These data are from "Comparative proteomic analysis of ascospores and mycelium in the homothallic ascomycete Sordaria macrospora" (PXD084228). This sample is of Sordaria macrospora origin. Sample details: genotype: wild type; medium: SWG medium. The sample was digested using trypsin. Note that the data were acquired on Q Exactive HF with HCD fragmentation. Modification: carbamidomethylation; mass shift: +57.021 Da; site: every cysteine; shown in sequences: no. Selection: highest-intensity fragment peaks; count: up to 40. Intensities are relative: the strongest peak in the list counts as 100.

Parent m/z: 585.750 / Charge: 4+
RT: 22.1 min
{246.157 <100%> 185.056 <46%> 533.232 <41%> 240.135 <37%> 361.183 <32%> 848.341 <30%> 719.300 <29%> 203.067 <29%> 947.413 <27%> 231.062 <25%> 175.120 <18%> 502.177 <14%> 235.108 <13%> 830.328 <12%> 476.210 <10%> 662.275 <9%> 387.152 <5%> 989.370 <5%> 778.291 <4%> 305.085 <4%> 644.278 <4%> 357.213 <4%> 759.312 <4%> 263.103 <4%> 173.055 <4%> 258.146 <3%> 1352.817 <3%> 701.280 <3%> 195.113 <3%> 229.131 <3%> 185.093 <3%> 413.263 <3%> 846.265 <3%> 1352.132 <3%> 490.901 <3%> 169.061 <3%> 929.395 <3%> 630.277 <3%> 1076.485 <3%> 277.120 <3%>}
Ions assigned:
mz,ion
175.12,y1
246.16,y2
361.18,y3
476.21,y4
533.23,y5
662.28,y6
719.30,y7
848.34,y8
947.41,y9
231.06,b2
759.31,b7
989.37,b9
229.13,y2-NH3
701.28,y7-H2O
830.33,y8-H2O
929.40,y9-H2O
203.07,a2
173.06,int. GD
185.09,int. PS
235.11,int. DF-CO
240.14,int. EK-H2O
258.15,int. EK
263.10,int. DF
277.12,int. FE
357.21,int. EKV
387.15,int. PSSD
502.18,int. PSSDD
Best hit: DDEKPSSDDFEKVEGEGDDAR
Reliability: secure
Mods: none | Calculated mass: 2338.9673 Da | Backbone bonds with an ion: 12 of 20 | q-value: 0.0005 | Species: Sordaria macrospora | Observed mass: 2338.971 Da | Order not fixed by the main ion series: E3-S7, F10-K12